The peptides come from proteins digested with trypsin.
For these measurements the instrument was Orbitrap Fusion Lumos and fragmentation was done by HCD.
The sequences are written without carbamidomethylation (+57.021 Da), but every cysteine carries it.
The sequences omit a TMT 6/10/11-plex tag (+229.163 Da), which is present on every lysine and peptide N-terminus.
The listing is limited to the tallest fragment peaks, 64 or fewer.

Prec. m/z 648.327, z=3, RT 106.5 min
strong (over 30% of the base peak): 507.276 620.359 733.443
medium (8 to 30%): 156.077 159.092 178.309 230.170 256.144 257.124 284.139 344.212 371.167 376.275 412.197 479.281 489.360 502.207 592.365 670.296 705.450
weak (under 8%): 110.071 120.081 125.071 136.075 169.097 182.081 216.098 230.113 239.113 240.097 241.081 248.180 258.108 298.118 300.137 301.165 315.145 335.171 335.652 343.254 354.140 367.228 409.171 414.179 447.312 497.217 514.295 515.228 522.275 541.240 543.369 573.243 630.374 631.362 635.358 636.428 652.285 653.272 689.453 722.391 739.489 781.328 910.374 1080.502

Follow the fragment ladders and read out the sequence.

The precursor sits at m/z 648.327 with charge 3+, so the neutral mass is 1941.959 Da.

y series, C-terminal end first, starting from the mass of water plus a proton (19.018):
y1 156.077: +137.059 = H
y2 257.124: +101.047 = T
y3 371.167: +114.043 = N
y4 502.207: +131.040 = M
y5 573.243: +71.036 = A
y6 670.296: +97.053 = P
From the final y ion to the whole peptide (MH+): 1272.67 = a gap (residues unknown)

b series read N-terminus first; origin at a proton (1.007):
b? 344.212: +343.205 = a mass that would fit N, or G + G, after taking off the terminal +229.16
b? 507.276: +163.064 = Y
b? 620.359: +113.083 = L/I
b? 733.443: +113.084 = L/I

Given the precursor mass, the b ion at 733.443 and the y ion at 670.296 break bonds that are 540.23 apart: a gap (residues unknown)

These steps get as far as [343.205 Da]YLL[540.23 Da]PAMNTH, leaving the gaps open. L stands for leucine or isoleucine, which have the same mass.

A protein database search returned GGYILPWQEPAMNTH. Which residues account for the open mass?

343.205 Da is (tmt)-GG, whose residues add up to 343.206.
540.23 Da is PWQE, whose residues add up to 540.233.
The whole peptide comes to 1941.961 Da, against 1941.959 measured.

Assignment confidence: 0.99
Ion assignments: 110.071 [Imm-H] | 136.075 [Imm-Y] | 156.077 [y1] | 159.092 [Imm-W] | 169.097 [int(PA)] | 216.098 [int(NT)] | 230.113 [int(QE-CO)] | 230.170 [intact tag] | 239.113 [y2-H2O] | 240.097 [int(QE-H2O)] | 256.144 [int(PW-CO)] | 257.124 [y2] | 258.108 [int(QE)] | 284.139 [int(PW)] | 300.137 [int(PAM)] | 315.145 [int(WQ)] | 335.652 [y6 2+] | 344.212 [b2] | 354.140 [y3-NH3] | 371.167 [y3] | 412.197 [int(PWQ)] | 414.179 [int(PAMN)] | 479.281 [a3] | 502.207 [y4] | 507.276 [b3] | 515.228 [int(PAMNT)] | 541.240 [int(PWQE)] | 573.243 [y5] | 592.365 [a4] | 620.359 [b4] | 652.285 [y6-H2O] | 653.272 [y6-NH3] | 670.296 [y6] | 705.450 [a5] | 733.443 [b5] | 781.328 [y7-H2O] | 910.374 [y8-NH3]